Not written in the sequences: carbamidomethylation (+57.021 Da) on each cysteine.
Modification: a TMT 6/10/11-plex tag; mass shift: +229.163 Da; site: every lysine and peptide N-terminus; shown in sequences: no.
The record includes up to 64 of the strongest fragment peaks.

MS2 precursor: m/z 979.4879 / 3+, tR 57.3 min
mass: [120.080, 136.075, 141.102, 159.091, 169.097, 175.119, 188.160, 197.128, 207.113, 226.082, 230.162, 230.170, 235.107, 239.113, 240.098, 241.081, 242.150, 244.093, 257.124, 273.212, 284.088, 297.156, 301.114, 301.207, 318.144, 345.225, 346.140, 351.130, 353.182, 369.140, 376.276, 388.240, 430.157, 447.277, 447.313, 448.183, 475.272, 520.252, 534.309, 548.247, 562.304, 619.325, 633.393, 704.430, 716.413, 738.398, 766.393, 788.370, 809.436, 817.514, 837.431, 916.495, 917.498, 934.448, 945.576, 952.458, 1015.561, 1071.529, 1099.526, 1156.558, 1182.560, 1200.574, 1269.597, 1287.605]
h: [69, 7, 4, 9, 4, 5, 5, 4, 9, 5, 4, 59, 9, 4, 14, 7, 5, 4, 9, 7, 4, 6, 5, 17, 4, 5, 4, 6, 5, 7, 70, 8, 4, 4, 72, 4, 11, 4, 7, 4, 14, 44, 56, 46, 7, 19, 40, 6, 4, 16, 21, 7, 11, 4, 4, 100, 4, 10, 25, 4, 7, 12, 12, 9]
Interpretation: ASSSGFADFTSFGNEEQQLAWAK
Certainty: 0.99
Next best: none found
PTMs: only the fixed ones
Error: +0.8 ppm
Intensity explained: 85%
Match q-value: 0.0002
From protein: Epidermal growth factor receptor substrate 15-like 1 (Eps15l1, A0A8I6A726)
Residues: 868-890
Species: Rattus norvegicus
Neutral mass: 2935.442 Da
Fragment annotation:
376.276: y1
447.313: y2
633.393: y3
704.430: y4
817.514: y5
945.576: y6
301.207: b1
388.240: b2
475.272: b3
562.304: b4
619.325: b5
766.393: b6
837.431: b7
952.458: b8
1099.526: b9
1200.574: b10
1287.605: b11
934.448: b8-H2O
1182.560: b10-H2O
1269.597: b11-H2O
273.212: a1
447.277: a3
534.309: a4
738.398: a6
809.436: a7
1071.529: a9
207.113: internal-SF-CO
226.082: internal-NE-H2O
235.107: internal-SF
242.150: internal-QL
244.093: internal-NE
257.124: internal-QQ
301.114: internal-GNE
430.157: internal-GNEE
448.183: internal-FGNE
120.080: imm F
159.091: imm W
230.170: whole tag

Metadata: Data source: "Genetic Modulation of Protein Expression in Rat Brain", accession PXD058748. The sample derives from Rattus norvegicus. Recorded for this sample: material: whole brain. The digest was prepared with trypsin. These are HCD spectra acquired on Orbitrap Fusion.